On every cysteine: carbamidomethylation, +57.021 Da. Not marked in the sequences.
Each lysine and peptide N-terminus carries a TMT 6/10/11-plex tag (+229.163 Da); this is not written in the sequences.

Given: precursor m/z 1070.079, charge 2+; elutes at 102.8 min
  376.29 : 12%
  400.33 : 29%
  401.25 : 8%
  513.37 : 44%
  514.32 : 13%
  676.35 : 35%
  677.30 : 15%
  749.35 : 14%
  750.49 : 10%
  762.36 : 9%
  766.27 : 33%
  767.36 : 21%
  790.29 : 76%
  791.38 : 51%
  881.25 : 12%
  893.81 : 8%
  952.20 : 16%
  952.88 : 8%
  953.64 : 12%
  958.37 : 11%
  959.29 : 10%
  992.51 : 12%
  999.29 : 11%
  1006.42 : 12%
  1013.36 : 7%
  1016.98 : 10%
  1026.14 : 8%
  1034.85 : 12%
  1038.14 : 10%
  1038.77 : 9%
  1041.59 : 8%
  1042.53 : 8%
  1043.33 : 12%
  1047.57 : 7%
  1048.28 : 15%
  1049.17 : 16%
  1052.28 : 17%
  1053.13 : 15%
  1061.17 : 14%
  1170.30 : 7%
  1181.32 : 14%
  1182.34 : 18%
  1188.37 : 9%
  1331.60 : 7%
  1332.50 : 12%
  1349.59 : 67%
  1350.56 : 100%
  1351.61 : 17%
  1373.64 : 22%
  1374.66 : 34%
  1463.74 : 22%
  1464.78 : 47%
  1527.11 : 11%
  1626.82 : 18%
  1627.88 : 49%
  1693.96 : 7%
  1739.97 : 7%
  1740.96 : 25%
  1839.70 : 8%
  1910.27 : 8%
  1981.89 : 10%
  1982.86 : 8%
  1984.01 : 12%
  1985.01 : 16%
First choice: AVIYNPATQADW[Dioxidation]TAK (0.85); else something unlisted (0.15)
Mods: dioxidation on W12 | Formula: C91[13C]8H153N21[15N]2O29 | Calculated mass: 2138.1414 Da | Matched intensity: 45% | Backbone bonds with an ion: 9 of 14 | Source protein: Myosin-10 (MYH10, P35580) | Neutral mass: 2138.143 Da | Stretches of unproven order: A1-V2, P6-A7, T8-Q9, W12-A14
Peaks accounted for: 376.29 (y1) | 400.33 (b2) | 401.25 (b2 13C) | 513.37 (b3) | 514.32 (b3 13C) | 676.35 (b4) | 677.30 (b4 13C) | 749.35 (y4-NH3) | 762.36 (a5) | 766.27 (y4) | 767.36 (y4 13C) | 790.29 (b5) | 881.25 (y5) | 952.20 (y6) | 958.37 (b7) | 1041.59 (b8-H2O) | 1042.53 (b8-NH3) | 1061.17 (precursor-H2O²⁺) | 1181.32 (y8) | 1331.60 (y10-H2O) | 1332.50 (y10-NH3) | 1349.59 (y10) | 1373.64 (b11) | 1463.74 (y11) | 1626.82 (y12) | 1739.97 (y13)

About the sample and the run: Origin (species): Homo sapiens. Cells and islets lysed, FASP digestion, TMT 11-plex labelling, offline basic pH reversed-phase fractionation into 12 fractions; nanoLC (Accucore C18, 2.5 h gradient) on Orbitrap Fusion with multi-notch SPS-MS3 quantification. The protein sample was treated with trypsin for digestion. The spectra come from Orbitrap Fusion, and fragmentation was by CID. MS2 resolution: low (0.5 m/z tolerance).